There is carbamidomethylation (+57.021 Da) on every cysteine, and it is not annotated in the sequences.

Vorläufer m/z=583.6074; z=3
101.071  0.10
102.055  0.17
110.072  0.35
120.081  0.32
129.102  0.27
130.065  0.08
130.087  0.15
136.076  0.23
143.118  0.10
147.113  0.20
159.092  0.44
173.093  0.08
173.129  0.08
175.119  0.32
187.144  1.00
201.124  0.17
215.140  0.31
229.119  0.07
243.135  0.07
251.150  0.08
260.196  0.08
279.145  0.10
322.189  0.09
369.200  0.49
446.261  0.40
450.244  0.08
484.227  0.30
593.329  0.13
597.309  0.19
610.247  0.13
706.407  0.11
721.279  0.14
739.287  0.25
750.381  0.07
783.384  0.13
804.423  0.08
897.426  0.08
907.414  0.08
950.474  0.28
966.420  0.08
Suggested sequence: (+27.99)-LHTDDELNWLDHGR (0.85)
Chemical formula: C75H109N23O26; Theoretical neutral mass: 1747.7914 Da; Precursor mass error: +5.1 ppm; Share of listed intensity explained: 41%; From protein: Talin-1 (TLN1, Q9Y490); Location: 165-178; Taxon: Homo sapiens; Measured neutral mass: 1747.800 Da; Residues whose order the peaks leave open: L1-H2, T3-D5, H12-G13
Fragment matches:
| m/z | ion |
|---|---|
| 102.055 | imm(E) |
| 110.072 | imm(H) |
| 159.092 | imm(W) |
| 175.119 | y1 |
| 251.150 | a2 |
| 279.145 | b2 |
| 369.200 | y3 |
| 484.227 | y4 |
| 597.309 | y5 |
| 610.247 | b5 |
| 721.279 | b6-H2O |
| 739.287 | b6 |
| 783.384 | y6 |
| 897.426 | y7 |
| 966.420 | b8 |

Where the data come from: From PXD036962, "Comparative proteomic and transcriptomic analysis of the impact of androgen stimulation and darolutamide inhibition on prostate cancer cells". The sample material stems from Homo sapiens. Experimental condition: strain: VCaP; material: prostate cancer cell line. Digestion: trypsin. Setup: Q Exactive Plus, HCD.